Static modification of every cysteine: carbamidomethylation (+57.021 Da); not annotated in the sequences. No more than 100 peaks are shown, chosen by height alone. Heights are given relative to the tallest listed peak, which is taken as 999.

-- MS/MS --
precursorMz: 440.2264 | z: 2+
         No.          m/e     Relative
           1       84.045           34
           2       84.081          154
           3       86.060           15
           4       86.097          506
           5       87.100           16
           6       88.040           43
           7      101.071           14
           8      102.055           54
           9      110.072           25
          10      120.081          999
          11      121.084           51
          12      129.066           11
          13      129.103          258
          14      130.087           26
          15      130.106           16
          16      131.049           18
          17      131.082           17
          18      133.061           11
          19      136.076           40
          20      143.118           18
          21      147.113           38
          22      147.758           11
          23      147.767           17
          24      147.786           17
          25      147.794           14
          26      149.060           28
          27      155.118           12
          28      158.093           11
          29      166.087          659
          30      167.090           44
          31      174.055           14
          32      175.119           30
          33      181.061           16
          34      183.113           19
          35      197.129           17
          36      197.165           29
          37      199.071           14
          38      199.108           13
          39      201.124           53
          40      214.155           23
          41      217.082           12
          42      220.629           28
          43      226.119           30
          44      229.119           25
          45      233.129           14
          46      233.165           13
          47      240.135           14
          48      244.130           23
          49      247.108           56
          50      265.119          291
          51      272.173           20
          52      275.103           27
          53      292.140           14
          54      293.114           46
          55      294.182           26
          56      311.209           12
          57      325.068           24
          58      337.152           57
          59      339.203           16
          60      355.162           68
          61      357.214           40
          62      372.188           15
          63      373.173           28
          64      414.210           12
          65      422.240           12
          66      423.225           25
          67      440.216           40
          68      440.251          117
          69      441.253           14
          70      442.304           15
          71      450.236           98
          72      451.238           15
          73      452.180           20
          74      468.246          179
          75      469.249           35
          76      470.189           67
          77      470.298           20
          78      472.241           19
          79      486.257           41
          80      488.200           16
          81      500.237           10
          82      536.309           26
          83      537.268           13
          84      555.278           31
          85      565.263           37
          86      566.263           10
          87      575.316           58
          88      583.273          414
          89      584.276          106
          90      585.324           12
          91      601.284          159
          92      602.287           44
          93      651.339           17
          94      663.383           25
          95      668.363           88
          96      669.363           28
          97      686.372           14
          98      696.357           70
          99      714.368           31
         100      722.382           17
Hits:
- KN[Deamidated]EVEIF [confident]
Modified residues: deamidation on N2
Chemical formula: C40H62N8O14
Explained intensity: 58%
Bond coverage: 5 of 6
Stretches of unproven order: K1-N2
Assignments:
84.045  immonium E-18
84.081  immonium K-17
86.097  immonium L/I
87.100  immonium L/I iso1
102.055  immonium E
120.081  immonium F
121.084  immonium F iso1
166.087  y(1)
167.090  y(1) iso1
201.124  int(EV-28)
226.119  b(2)-18
229.119  int(EV)
244.130  b(2)
292.140  b(5)-18^2
355.162  b(3)-18
373.173  b(3)
472.241  b(4)
583.273  b(5)-18
584.276  b(5)-18 iso1
601.284  b(5)
602.287  b(5) iso1
686.372  a(6)
696.357  b(6)-18
714.368  b(6)

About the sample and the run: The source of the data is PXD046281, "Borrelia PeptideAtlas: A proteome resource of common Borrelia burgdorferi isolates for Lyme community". Origin (species): Borreliella burgdorferi. Experimental condition: run type: fraction series; strain: B31-5A4; extract: total proteome, high pH reversed-phase fractionation; fraction: fraction 8.